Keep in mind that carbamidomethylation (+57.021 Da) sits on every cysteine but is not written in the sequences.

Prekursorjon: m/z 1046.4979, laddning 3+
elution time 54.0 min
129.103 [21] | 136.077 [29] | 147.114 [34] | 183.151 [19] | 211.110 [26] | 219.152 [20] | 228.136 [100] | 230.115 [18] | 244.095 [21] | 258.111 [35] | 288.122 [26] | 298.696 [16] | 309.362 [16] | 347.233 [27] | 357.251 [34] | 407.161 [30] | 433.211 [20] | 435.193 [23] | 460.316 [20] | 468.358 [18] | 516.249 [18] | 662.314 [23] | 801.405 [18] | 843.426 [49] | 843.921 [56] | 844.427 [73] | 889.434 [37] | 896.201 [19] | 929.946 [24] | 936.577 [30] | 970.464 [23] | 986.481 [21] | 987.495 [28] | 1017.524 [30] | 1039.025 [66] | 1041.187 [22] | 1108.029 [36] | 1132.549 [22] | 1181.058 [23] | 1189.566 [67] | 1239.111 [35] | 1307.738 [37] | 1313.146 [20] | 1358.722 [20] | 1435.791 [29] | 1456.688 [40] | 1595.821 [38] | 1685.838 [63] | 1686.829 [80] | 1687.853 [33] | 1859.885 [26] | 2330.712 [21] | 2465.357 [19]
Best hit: VQTDAFVYNEIGDPDDLIDKSDENSPLK, 90%
Calculated mass: 3136.4724 Da | Share of listed intensity explained: 47% | Bonds covered: 9 of 27 | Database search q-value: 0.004 | Protein: Translation initiation factor eIF2B subunit delta (LOC113496780, A0A7E5VUG7) | Taxon: Trichoplusia ni | Stretches of unproven order: V1-Q2, T3-F6, V7-D13, P14-D16, S21-S25, P26-L27
Fragment assignments: 147.11: y(1) +K | 357.25: y(3) +PL | 889.43: y(8) | 1017.52: y(9) +K | 1132.55: y(10) +D | 1358.72: y(12) +LI | 1685.84: y(15) +PDD | 843.43: y(15) 2+ | 228.14: b(2) +VQ | 662.31: b(6) | 129.10: y(1)-H2O | 211.11: b(2)-NH3 | 288.12: int(TDA) | 407.16: int(YNE) | 433.21: int(DAFV) | 435.19: int(TDAF) | 136.08: imm(Y) | 843.92: y(15) 2+ isotope | 844.43: y(15) 2+ 2nd isotope | 1686.83: y(15) isotope

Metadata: The sample analysed here came from Trichoplusia ni. Sample details: strain: High Five cells; material: purified recombinant human UBR4/KCMF1/CALM1 complex with copurified insect proteins; extract: HisTrap affinity and size-exclusion purification. Proteins were subjected to digestion with trypsin. The peptide ions were fragmented by HCD; the mass spectrometer was Orbitrap Exploris 480.